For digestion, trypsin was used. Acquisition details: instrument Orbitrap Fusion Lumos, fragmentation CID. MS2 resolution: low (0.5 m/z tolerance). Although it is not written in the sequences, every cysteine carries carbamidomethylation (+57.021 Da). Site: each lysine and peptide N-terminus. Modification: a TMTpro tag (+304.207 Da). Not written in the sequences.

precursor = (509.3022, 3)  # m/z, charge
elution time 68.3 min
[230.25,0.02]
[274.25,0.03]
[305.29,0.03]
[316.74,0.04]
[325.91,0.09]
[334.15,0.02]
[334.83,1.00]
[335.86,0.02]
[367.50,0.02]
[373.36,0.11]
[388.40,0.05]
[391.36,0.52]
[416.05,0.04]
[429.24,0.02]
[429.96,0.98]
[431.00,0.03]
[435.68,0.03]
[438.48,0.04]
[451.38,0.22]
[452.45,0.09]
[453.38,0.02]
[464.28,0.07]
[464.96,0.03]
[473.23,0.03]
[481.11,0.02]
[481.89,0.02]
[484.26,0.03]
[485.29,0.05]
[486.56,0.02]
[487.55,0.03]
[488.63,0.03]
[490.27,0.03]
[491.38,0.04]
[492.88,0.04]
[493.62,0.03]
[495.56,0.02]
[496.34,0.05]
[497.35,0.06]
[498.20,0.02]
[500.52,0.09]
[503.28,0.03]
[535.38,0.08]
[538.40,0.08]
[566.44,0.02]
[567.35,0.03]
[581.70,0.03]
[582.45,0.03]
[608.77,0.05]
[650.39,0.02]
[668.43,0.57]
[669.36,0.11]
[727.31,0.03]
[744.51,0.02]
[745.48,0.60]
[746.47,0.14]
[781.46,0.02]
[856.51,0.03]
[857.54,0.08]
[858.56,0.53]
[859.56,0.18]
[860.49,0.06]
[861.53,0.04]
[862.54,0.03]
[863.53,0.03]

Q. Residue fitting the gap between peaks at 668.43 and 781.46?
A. The two peaks differ by 113.03; this matches leucine or isoleucine (L/I), residue mass 113.08.

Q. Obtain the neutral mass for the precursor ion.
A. 1524.885 Da, where the mass equals 3 times (m/z − 1.00728).

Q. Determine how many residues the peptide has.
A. It has 8 residues.

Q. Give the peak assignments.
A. [(451.38, "y(1) +K"), (668.43, "y(3) +CG"), (334.83, "y(3)(2+)"), (781.46, "y(4) +I"), (391.36, "y(4)(2+)"), (496.34, "y(6)(2+) +PL"), (535.38, "b(2) +TE"), (745.48, "b(4) +PL"), (373.36, "b(4)(2+)"), (858.56, "b(5) +I"), (429.96, "b(5)(2+)"), (491.38, "y(2)-NH3"), (650.39, "y(3)-H2O"), (452.45, "y(1) 13C"), (669.36, "y(3) 13C"), (746.47, "b(4) 13C"), (859.56, "b(5) 13C")]

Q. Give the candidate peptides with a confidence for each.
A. TEPLICGK
ID confidence: 0.95

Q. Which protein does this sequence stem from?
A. G protein-regulated inducer of neurite outgrowth 1 (Gprin1, A0A8I6AJM0), residues 132 to 139.